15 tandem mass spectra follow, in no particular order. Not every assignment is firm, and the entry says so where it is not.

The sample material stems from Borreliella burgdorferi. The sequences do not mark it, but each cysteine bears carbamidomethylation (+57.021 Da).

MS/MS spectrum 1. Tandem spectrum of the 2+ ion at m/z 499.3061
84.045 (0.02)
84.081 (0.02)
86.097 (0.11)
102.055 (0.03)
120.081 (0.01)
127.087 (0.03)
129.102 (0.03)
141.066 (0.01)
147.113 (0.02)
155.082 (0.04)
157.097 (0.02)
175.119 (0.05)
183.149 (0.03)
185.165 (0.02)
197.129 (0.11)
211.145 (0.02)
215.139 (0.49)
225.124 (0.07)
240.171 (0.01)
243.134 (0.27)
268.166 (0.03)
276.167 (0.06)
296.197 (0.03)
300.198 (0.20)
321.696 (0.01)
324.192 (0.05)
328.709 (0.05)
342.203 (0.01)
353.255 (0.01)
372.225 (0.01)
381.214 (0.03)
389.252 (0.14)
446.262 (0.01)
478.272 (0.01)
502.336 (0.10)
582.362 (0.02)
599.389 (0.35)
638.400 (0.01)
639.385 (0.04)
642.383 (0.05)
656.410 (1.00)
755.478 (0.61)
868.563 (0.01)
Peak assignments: nothing assigned
First choice: no peptide assigned

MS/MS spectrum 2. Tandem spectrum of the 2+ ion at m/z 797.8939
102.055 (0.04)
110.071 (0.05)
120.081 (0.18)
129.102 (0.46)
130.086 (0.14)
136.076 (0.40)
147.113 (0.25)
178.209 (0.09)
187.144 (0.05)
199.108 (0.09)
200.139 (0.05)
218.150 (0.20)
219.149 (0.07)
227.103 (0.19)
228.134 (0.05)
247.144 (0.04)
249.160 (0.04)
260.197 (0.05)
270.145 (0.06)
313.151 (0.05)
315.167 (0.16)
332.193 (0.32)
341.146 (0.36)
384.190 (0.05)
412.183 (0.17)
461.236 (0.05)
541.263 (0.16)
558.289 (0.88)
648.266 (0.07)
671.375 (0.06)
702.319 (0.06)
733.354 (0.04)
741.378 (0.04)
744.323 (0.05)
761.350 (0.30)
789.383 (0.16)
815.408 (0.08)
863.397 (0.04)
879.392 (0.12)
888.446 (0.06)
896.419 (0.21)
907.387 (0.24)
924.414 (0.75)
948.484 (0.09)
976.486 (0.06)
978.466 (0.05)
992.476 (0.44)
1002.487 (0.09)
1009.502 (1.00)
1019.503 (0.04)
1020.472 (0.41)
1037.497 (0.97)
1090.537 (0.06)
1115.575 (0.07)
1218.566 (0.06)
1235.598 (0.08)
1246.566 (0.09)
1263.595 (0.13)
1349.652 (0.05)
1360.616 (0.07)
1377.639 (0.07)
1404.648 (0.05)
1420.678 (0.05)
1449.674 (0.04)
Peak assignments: nothing assigned
First choice: unidentified

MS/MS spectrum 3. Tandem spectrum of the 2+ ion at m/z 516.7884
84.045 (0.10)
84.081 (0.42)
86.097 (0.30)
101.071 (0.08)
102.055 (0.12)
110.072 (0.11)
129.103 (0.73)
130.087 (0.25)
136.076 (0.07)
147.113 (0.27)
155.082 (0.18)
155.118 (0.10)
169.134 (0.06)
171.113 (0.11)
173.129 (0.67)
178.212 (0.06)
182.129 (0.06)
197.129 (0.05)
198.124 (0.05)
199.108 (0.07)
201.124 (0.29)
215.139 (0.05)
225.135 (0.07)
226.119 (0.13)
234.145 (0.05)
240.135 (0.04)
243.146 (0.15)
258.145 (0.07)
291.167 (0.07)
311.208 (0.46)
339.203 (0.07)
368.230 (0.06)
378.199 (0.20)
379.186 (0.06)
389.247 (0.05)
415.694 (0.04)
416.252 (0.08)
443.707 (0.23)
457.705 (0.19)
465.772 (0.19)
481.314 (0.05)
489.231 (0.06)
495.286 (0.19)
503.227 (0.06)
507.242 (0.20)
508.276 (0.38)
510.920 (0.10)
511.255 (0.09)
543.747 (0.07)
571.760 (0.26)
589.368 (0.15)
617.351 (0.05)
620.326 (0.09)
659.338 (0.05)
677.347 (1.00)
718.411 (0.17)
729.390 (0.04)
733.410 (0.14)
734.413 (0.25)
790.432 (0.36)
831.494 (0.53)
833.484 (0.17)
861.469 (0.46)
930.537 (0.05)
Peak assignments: nothing assigned
First choice: unassigned

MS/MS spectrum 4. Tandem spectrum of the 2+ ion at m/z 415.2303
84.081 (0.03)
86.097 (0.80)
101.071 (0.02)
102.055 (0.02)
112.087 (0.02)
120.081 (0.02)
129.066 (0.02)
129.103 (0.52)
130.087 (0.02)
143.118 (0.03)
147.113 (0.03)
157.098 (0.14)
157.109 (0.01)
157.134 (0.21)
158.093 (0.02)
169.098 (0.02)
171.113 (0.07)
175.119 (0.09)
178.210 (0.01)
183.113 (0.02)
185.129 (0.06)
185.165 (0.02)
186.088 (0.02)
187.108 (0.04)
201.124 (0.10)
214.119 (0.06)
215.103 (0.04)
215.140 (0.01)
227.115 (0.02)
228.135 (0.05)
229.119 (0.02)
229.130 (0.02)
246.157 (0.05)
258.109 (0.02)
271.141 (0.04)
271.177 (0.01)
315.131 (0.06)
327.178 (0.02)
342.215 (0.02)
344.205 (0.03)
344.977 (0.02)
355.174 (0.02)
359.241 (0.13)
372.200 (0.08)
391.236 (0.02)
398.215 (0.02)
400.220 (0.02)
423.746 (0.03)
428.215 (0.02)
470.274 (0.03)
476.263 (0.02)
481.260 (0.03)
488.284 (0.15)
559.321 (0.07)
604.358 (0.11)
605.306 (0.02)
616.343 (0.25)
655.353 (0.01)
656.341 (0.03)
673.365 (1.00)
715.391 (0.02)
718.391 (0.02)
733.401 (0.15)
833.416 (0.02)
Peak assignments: {"y1 +R": 175.119, "y2 +A": 246.157, "y3 +I": 359.241, "y4 +E": 488.284, "y5 +A": 559.321, "y6 +G": 616.343, "y7 +G": 673.365, "y1-H2O": 157.109, "y1-NH3": 158.093, "y2-NH3": 229.130, "y3-NH3": 342.215, "y4-H2O": 470.274, "y7-H2O": 655.353, "y7-NH3": 656.341, "a2": 185.129, "int(GA-CO)": 101.071, "int(GA)": 129.066, "int(GGA)": 186.088, "int(GAE)": 258.109, "int(GGAE)": 315.131, "immonium L/I": 86.097, "immonium E": 102.055, "immonium R-NH3": 112.087}
First choice: [Acetyl]-LGGAEIAR isolated at M+1
Estimated probability: 0.90
Modified residues: acetylation on the N-terminus
Theoretical neutral mass: 827.4501 Da
Bonds covered: 7 of 7

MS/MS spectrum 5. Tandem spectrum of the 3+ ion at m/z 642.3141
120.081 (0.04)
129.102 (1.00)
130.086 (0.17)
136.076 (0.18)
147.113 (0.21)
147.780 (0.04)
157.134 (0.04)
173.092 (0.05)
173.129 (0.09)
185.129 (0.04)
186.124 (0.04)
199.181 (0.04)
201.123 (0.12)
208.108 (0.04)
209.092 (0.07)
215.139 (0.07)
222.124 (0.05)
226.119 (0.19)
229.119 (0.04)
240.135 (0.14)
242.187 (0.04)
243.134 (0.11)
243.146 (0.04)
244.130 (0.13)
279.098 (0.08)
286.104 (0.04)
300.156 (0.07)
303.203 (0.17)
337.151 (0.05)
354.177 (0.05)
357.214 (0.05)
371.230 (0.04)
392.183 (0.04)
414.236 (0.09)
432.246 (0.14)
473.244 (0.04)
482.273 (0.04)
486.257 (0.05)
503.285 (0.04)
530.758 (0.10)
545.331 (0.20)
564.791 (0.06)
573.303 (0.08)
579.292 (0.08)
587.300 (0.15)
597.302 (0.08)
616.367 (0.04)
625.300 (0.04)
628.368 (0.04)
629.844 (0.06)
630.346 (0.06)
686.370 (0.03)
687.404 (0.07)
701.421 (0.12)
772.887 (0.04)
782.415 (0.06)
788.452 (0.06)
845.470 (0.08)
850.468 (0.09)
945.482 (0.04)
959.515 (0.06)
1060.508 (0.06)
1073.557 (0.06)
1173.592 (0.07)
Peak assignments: {"y1 +K": 147.113, "y3 +GV": 303.203, "y4 +E": 432.246, "y5 +L": 545.331, "y7 +GV": 701.421, "y8 +S": 788.452, "y9 +G": 845.470, "y10 +N": 959.515, "y11 +N": 1073.557, "y1-H2O": 129.102, "y1-NH3": 130.086, "y4-H2O": 414.236, "int(SGV-H2O)": 226.119, "int(SGV)": 244.130, "int(LEG)": 300.156, "int(SGVL)": 357.214}
First choice: [Acetyl]-LKGT[Phospho]SDKNNGSGVLEGVK
Estimated probability: 0.50
Other contenders: [Acetyl]-LKGTS[Phospho]DKNNGSGVLEGVK [0.50]
Protein: Outer surface protein A (ospA, Q09087)

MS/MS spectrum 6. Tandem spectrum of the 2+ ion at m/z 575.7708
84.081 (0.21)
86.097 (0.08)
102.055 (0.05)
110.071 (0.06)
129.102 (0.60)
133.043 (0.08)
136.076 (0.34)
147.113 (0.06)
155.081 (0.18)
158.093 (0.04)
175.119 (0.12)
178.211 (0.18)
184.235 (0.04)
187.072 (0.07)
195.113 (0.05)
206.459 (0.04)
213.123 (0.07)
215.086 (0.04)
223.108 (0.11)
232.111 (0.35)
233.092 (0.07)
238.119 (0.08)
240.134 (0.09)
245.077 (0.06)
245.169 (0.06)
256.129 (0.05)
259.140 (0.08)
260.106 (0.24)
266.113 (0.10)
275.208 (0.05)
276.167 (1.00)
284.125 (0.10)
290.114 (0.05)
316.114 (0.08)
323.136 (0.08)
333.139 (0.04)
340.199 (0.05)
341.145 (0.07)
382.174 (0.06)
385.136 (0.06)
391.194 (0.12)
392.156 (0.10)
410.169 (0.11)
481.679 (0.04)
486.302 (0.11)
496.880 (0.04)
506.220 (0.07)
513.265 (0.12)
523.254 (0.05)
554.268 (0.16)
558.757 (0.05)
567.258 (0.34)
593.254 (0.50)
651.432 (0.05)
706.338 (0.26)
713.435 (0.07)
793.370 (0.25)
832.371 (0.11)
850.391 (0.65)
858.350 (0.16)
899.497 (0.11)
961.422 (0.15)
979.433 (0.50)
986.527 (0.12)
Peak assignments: nothing assigned
First choice: none found

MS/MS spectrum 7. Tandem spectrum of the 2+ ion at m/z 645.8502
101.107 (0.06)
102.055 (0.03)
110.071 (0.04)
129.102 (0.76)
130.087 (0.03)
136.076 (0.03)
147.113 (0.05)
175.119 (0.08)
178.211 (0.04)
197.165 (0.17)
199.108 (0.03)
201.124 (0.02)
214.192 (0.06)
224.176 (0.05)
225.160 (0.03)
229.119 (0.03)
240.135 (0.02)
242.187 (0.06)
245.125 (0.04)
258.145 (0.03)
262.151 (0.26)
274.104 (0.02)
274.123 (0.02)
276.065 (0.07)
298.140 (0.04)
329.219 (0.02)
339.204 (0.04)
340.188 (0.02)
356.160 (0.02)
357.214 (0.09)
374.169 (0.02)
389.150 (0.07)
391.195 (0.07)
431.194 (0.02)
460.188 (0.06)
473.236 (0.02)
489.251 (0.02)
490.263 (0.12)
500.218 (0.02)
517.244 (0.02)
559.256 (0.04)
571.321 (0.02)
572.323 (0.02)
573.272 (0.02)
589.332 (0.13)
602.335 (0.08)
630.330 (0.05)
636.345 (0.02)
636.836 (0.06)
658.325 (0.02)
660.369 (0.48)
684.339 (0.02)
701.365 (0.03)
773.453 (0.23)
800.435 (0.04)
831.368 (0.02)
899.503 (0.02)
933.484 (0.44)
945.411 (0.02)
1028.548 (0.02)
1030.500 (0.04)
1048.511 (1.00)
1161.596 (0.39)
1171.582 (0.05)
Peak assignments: {"y1 +R": 175.119, "y2 +S": 262.151, "y3 +E": 391.195, "y4 +V": 490.263, "y5 +V": 589.332, "y6 +A": 660.369, "y7 +I": 773.453, "y8 +C": 933.484, "y9 +D": 1048.511, "y10 +I": 1161.596, "b2 +KI": 242.187, "b3 +D": 357.214, "b4 +C": 517.244, "b5 +I": 630.330, "b6 +A": 701.365, "b7 +V": 800.435, "b8 +V": 899.503, "b9 +E": 1028.548, "y2-NH3": 245.125, "y3-NH3": 374.169, "y4-NH3": 473.236, "y5-H2O": 571.321, "y9-H2O": 1030.500, "b2-H2O": 224.176, "b2-NH3": 225.160, "b3-H2O": 339.204, "b3-NH3": 340.188, "b4-NH3": 500.218, "b6-NH3": 684.339, "a1": 101.107, "a2": 214.192, "a3": 329.219, "a4": 489.251, "a5": 602.335, "precursor-H2O^2": 636.345, "precursor-NH3^2": 636.836, "int(ID-CO)": 201.124, "int(ID)": 229.119, "int(CI)": 274.123, "int(DC)": 276.065, "int(IDC)": 389.150, "int(DCIA)": 460.188, "immonium E": 102.055, "y5-H2O+i": 572.323}
First choice: KIDCIAVVESR isolated at M+1
Estimated probability: 0.99
Modified residues: only the fixed ones
Theoretical neutral mass: 1288.6809 Da
Bonds covered: 10 of 10

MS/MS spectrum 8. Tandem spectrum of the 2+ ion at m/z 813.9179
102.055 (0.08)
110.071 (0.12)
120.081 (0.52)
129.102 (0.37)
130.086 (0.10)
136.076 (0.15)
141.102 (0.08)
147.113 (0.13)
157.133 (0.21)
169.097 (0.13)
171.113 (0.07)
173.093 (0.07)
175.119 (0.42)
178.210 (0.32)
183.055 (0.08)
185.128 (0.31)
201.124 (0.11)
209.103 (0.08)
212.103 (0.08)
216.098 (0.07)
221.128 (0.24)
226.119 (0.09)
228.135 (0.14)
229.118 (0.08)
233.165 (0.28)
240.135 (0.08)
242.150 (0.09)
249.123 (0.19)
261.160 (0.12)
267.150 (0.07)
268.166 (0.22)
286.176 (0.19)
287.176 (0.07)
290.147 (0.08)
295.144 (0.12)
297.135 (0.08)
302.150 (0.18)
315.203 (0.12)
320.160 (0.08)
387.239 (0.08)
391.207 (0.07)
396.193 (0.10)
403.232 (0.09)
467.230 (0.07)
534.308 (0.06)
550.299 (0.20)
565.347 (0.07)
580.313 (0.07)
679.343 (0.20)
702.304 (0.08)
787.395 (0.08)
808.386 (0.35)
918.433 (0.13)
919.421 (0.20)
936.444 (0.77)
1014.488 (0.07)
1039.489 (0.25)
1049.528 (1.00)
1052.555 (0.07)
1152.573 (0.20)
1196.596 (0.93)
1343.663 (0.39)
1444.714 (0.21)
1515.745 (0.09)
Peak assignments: nothing assigned
First choice: no confident match

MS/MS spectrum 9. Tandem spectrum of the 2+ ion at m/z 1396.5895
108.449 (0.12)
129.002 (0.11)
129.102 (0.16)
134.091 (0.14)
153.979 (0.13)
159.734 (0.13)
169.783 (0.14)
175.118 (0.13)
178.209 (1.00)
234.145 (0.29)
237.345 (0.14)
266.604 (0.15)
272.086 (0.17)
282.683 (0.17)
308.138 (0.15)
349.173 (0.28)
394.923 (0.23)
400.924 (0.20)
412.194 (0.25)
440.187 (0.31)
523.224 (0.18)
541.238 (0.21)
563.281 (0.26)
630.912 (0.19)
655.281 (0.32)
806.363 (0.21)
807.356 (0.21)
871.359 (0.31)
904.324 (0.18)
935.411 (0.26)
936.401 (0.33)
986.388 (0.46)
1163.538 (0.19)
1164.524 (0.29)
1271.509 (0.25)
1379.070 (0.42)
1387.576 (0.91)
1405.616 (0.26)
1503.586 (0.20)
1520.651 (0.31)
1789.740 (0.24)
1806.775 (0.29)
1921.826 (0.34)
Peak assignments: nothing assigned
First choice: no reliable match

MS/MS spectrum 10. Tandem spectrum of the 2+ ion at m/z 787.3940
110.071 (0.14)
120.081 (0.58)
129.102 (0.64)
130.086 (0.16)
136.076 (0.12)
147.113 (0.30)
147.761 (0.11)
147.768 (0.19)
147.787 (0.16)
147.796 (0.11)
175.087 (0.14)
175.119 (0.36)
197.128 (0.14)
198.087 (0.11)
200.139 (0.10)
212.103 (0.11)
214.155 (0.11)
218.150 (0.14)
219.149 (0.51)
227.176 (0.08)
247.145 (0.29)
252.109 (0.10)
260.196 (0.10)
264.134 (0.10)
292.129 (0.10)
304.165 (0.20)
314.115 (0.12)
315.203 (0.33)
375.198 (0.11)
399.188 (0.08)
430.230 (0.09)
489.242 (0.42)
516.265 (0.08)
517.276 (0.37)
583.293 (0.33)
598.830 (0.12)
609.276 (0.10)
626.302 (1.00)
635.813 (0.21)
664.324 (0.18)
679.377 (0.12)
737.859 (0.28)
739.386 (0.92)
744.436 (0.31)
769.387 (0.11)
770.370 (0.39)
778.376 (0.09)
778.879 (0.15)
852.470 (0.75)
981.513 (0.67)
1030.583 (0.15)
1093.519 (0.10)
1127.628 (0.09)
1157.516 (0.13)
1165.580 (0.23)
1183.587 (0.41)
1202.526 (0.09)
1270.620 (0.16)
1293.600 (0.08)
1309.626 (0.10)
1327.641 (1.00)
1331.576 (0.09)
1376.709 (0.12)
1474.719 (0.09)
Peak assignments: {"y1 +R": 175.119, "y3 +AE": 375.198, "y4 +N": 489.242, "y5 +H": 626.302, "y6 +I": 739.386, "y7 +I": 852.470, "y8 +E": 981.513, "y9 +W[Oxidation]": 1183.587, "y11 +GS": 1327.641, "y11^2": 664.324, "y12 +F": 1474.719, "y12^2": 737.859, "b2 +VF": 247.145, "b3 +G": 304.165, "b11": 1270.620, "b11^2": 635.813, "y5-NH3": 609.276, "y9-H2O": 1165.580, "y9-H2O^2": 583.293, "y11-H2O": 1309.626, "a2": 219.149, "precursor-NH3^2": 778.879, "int(II)": 227.176, "int(HN)": 252.109, "int(FGS)": 292.129, "immonium H": 110.071, "immonium F": 120.081}
First choice: VFGSW[Oxidation]EIIHNAER
Estimated probability: 0.99
Modified residues: oxidation on W5
Theoretical neutral mass: 1572.7685 Da
Bonds covered: 12 of 12

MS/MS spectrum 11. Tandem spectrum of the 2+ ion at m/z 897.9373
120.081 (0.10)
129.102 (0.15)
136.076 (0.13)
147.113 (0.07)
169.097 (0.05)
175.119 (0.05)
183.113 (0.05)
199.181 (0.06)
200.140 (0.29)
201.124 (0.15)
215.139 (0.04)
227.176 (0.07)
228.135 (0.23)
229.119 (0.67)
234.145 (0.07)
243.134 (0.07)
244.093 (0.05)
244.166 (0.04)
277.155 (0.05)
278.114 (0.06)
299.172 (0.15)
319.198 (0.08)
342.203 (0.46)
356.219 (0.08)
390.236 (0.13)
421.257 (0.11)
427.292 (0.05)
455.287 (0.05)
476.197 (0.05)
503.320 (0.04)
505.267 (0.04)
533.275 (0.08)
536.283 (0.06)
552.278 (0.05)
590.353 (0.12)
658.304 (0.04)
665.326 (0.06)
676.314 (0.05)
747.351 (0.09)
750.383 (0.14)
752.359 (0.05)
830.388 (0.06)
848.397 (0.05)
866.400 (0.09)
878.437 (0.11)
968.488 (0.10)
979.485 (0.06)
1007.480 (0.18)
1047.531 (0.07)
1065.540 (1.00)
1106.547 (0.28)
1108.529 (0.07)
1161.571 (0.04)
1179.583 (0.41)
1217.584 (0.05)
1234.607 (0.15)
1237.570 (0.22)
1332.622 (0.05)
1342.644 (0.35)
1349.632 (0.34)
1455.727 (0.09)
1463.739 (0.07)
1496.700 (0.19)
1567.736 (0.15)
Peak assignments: {"y1 +R": 175.119, "y3 +FV": 421.257, "y4 +D": 536.283, "y5 +E": 665.326, "y7 +NV": 878.437, "y8 +E": 1007.480, "y9 +V": 1106.547, "y10 +Q": 1234.607, "y11 +N[Deamidated]": 1349.632, "y12 +F": 1496.700, "y13 +A": 1567.736, "b2 +NI": 228.135, "b3 +A": 299.172, "y10-NH3": 1217.584, "a2": 200.140, "immonium F": 120.081}
First choice: NIAFN[Deamidated]QVENVEDFVR
Estimated probability: 0.99
Modified residues: deamidation on N5
Theoretical neutral mass: 1793.8584 Da
Bonds covered: 11 of 14

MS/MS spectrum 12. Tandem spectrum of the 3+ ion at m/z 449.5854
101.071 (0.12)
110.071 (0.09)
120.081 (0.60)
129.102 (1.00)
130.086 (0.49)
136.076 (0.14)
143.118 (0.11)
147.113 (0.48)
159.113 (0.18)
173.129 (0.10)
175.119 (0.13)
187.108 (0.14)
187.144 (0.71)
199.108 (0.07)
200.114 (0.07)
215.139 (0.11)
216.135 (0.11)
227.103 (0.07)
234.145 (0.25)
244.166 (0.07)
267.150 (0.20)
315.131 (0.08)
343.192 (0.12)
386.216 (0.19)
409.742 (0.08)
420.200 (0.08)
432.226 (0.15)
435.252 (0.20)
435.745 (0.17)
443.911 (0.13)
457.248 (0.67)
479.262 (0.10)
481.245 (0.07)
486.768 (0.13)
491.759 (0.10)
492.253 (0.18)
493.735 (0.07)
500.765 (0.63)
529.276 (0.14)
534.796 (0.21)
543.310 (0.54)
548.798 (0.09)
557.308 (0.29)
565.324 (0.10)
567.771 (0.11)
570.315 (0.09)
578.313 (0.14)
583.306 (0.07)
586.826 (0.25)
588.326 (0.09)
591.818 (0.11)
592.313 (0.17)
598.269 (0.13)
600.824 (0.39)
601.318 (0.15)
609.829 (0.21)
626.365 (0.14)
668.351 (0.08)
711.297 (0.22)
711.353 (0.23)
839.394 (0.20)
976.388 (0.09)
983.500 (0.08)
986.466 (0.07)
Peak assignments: nothing assigned
First choice: unassigned

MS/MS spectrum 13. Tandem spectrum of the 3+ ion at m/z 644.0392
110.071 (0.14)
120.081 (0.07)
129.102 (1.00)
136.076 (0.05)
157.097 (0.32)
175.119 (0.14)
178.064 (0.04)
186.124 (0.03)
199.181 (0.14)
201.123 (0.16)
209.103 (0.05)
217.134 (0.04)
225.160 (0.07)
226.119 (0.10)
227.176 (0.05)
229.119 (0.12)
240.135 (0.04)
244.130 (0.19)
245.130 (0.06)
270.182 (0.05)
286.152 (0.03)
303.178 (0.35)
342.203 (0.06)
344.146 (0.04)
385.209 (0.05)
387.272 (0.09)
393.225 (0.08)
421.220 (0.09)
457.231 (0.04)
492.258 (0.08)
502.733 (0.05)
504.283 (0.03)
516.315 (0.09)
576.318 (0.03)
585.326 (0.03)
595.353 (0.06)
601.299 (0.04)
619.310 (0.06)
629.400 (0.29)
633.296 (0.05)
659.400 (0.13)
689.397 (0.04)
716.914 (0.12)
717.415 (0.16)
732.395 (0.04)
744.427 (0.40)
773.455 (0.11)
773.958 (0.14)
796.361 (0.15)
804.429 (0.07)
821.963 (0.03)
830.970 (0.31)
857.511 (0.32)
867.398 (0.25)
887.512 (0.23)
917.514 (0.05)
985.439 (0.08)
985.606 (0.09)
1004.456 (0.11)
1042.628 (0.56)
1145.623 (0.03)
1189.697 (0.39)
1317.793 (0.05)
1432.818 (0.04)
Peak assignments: {"y1 +R": 175.119, "y3 +IV": 387.272, "y4 +E": 516.315, "y5 +L": 629.400, "y6 +D": 744.427, "y7 +I": 857.511, "y8 +K": 985.606, "y9 +G": 1042.628, "y10 +F": 1189.697, "y10^2": 595.353, "y11 +K": 1317.793, "y11^2": 659.400, "y12 +D": 1432.818, "y12^2": 716.914, "y13^2 +I": 773.455, "y14^2 +D": 830.970, "y14-H2O^2": 821.963, "int(GK)": 186.124, "int(ID-CO)": 201.123, "int(ID)": 229.119, "int(DK)": 244.130, "int(IDI)": 342.203, "int(DID)": 344.146, "int(IDID)": 457.231, "int(IDKF)": 504.283, "immonium F": 120.081, "int(DK)+i": 245.130, "y12^2+i": 717.415, "y13^2+i": 773.958}
First choice: [Acetyl]-IIDIDKFGKIDLEIVR isolated at M+1
Estimated probability: 0.99
Modified residues: acetylation on the N-terminus
Theoretical neutral mass: 1928.0983 Da
Bonds covered: 13 of 15

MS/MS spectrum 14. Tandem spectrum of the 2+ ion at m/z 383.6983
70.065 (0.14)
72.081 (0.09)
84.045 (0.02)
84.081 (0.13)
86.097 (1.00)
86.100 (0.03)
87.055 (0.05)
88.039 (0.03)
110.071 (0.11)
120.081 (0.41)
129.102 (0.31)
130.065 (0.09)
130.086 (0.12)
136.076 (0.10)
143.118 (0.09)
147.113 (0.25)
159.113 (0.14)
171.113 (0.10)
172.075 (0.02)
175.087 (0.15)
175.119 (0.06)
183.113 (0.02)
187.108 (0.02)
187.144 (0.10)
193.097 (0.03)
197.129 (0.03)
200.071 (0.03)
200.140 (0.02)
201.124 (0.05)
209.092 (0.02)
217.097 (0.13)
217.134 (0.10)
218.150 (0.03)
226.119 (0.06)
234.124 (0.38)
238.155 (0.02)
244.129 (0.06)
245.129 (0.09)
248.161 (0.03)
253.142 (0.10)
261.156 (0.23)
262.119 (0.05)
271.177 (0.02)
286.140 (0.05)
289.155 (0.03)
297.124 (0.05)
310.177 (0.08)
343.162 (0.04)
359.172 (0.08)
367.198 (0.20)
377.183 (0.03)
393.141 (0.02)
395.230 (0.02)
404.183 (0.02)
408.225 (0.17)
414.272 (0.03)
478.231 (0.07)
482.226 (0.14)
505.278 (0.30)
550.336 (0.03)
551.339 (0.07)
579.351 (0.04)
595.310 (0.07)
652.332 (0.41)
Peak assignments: {"y1 +K": 147.113, "y2 +Y": 310.177, "y3 +G": 367.198, "y5 +N[Deamidated]I": 595.310, "y6 +G": 652.332, "y1-H2O": 129.102, "y1-NH3": 130.086, "int(GN[Deamidated]I)": 286.140, "int(GN[Deamidated]IG)": 343.162, "immonium K-NH3": 84.081, "immonium L/I": 86.097, "immonium Y": 136.076}
First choice: [Acetyl]-AGN[Deamidated]IGYK isolated at M+1
Estimated probability: 0.90
Modified residues: acetylation on the N-terminus and deamidation on N3
Theoretical neutral mass: 764.3705 Da
Bonds covered: 5 of 6

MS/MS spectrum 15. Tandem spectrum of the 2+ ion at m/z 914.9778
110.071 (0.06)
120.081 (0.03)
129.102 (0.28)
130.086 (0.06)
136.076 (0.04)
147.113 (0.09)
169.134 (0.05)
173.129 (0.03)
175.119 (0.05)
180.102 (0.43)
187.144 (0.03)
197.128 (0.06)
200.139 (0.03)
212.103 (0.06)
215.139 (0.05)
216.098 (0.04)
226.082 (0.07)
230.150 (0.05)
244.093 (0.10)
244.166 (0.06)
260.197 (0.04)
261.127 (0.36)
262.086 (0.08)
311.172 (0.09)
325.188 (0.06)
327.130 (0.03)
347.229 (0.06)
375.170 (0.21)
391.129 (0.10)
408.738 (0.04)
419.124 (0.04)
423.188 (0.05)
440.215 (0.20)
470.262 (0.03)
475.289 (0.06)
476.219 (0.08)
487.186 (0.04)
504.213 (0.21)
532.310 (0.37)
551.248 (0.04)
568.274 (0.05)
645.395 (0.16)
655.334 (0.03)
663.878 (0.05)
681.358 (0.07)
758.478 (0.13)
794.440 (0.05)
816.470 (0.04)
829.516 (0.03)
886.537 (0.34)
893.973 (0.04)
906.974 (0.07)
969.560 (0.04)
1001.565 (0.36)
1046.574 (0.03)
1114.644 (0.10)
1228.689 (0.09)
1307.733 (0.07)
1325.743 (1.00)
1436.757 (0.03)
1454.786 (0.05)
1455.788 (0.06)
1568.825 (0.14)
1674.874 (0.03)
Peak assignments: {"y1 +K": 147.113, "y2 +L": 260.197, "y3 +S": 347.229, "y5 +GA": 475.289, "y6 +G": 532.310, "y7 +I": 645.395, "y8 +L": 758.478, "y9 +A": 829.516, "y10 +G": 886.537, "y11 +D": 1001.565, "y12 +I": 1114.644, "y13 +N": 1228.689, "y14 +P": 1325.743, "y15 +E": 1454.786, "y16 +N": 1568.825, "b2 +LM[Oxidation]": 261.127, "b3 +N": 375.170, "b4 +E": 504.213, "y1-H2O": 129.102, "y1-NH3": 130.086, "y14-H2O": 1307.733, "b2-CH4SO": 197.128, "b3-CH4SO": 311.172, "b4-CH4SO": 440.215, "b4-NH3": 487.186, "a4": 476.219, "int(PN)": 212.103, "int(GAS)": 216.098, "int(NE-H2O)": 226.082, "int(NE)": 244.093, "int(M[Oxidation]N)": 262.086, "int(PNI)": 325.188, "int(M[Oxidation]NE)": 391.129, "int(PNIDGA)": 568.274, "y15+i": 1455.788}
First choice: LM[Oxidation]NEPNIDGALIGGASLK
Estimated probability: 0.99
Modified residues: oxidation on M2
Theoretical neutral mass: 1827.9400 Da
Bonds covered: 15 of 17